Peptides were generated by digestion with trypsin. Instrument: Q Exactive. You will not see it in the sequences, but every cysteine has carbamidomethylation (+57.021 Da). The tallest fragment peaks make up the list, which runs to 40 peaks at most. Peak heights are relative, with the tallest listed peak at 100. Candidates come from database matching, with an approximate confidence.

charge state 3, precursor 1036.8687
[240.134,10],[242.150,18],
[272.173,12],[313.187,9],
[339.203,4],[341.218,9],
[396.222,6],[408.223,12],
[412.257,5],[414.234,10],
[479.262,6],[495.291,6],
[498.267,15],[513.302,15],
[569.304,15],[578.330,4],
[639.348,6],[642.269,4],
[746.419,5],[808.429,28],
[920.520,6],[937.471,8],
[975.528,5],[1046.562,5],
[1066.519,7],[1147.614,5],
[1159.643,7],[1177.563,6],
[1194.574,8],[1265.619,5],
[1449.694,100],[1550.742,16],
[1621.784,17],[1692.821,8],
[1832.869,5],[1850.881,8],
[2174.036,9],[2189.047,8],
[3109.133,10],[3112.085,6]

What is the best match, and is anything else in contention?
AVAVATPAPAAPAAVSAAATPSAQEEPAAAPEPR, probability 99%

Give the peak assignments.
272.173 (y2) | 498.267 (y4) | 569.304 (y5) | 808.429 (y8) | 937.471 (y9) | 1066.519 (y10) | 1194.574 (y11) | 1265.619 (y12) | 1449.694 (y14) | 1550.742 (y15) | 1621.784 (y16) | 1692.821 (y17) | 1850.881 (y19) | 242.150 (b3) | 341.218 (b4) | 412.257 (b5) | 513.302 (b6) | 920.520 (b11) | 1159.643 (b14) | 1177.563 (y11-NH3) | 1832.869 (y19-H2O) | 495.291 (b6-H2O) | 240.134 (internal-APA) | 339.203 (internal-PAAV) | 408.223 (internal-PAPAA) | 479.262 (internal-PAAPAA) | 642.269 (internal-PSAQEE)

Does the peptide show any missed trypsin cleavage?
None were missed.

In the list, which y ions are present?
y2, y4, y5, y8, y9, y10, y11, y12, y14, y15, y16, y17 and y19.

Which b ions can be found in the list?
b3, b4, b5, b6, b11 and b14.